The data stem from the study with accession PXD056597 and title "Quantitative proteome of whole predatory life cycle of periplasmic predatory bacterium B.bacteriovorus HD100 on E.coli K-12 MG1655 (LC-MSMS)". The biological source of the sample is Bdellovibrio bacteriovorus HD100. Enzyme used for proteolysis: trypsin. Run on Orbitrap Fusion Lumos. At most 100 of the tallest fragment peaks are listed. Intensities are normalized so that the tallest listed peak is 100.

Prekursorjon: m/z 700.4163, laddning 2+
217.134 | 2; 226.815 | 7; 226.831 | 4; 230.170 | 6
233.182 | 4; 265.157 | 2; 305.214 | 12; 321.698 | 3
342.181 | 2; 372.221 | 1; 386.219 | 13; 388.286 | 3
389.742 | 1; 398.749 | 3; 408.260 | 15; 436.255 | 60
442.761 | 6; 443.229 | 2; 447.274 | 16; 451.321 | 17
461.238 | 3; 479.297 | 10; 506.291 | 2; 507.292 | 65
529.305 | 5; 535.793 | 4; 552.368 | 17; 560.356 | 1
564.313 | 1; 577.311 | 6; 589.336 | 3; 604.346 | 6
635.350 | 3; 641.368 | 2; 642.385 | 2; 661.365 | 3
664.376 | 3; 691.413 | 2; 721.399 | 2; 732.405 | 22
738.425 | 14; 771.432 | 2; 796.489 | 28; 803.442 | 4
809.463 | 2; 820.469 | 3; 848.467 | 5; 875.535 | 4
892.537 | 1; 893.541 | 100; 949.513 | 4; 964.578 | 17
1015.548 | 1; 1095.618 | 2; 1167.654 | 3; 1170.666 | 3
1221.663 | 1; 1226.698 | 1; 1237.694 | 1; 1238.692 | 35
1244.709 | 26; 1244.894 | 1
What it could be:
1. (tmtpro)-MAPPFTK(tmtpro) | 0.90
Chemical formula: C53[13C]14H108N10[15N]4O15S
Theoretical neutral mass: 1398.8190 Da
Explained intensity: 64%
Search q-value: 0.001
Protein: Protein RecA (recA, P62212)
Position in protein: 261-267
Neutral mass: 1398.818 Da
Fragment annotation: {"cleaved tag": 305.214, "int PPF": 342.181, "y4-H2O 2+": 389.742, "y4 2+": 398.749, "a1": 408.260, "b1": 436.255, "int PPFT": 443.229, "y5 2+": 447.274, "y1": 451.321, "a2": 479.297, "b2": 507.292, "y2": 552.368, "b3": 604.346, "parent-H2O 2+": 691.413, "y4": 796.489, "a5": 820.469, "b5": 848.467, "y5-H2O": 875.535, "y5": 893.541, "b6": 949.513, "y6": 964.578}